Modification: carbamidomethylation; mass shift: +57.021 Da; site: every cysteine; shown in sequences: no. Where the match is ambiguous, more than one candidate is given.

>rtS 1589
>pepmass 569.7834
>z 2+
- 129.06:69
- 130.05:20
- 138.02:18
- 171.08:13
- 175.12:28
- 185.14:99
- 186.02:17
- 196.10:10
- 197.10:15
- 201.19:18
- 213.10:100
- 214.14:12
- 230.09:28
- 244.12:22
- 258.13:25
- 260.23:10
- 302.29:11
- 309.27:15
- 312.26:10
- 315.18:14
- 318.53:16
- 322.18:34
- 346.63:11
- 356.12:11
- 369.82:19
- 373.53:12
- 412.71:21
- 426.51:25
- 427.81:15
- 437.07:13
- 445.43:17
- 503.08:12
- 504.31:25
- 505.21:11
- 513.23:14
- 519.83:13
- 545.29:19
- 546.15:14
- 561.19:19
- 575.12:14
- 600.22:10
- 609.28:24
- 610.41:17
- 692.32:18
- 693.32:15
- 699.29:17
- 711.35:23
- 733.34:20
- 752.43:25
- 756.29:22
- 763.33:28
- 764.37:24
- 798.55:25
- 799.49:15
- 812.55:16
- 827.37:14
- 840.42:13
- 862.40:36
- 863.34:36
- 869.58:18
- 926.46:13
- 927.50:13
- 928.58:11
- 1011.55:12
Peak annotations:
- 175.12: y1
- 185.14: a2
- 213.10: b2
- 312.26: b3
- 322.18: y2
- 437.07: y3
- 609.28: y5
- 756.29: y6
- 827.37: y7
- 926.46: y8
Best hit: VLVAM[+15.9949]TADM[+15.9949]R
Conf.: near certain, 99%
Modifications: oxidation on M5 and oxidation on M9; Chemical formula: C46H83N13O16S2; Calculated mass: 1137.5522 Da; Precursor mass error: +0.0 ppm; Share of listed intensity explained: 26%; Backbone bonds with an ion: 7 of 9; Neutral mass: 1137.552 Da

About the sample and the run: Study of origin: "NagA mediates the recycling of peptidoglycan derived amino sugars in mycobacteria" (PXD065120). Source species: Mycolicibacterium smegmatis. The sample: material: whole cells; medium: Middlebrook 7H9; time: mid-exponential phase (OD600 0.8); genotype: nagA deletion mutant. The protease used was trypsin. Instrument: Orbitrap Fusion. Expect fragment mass errors of up to 0.5 m/z.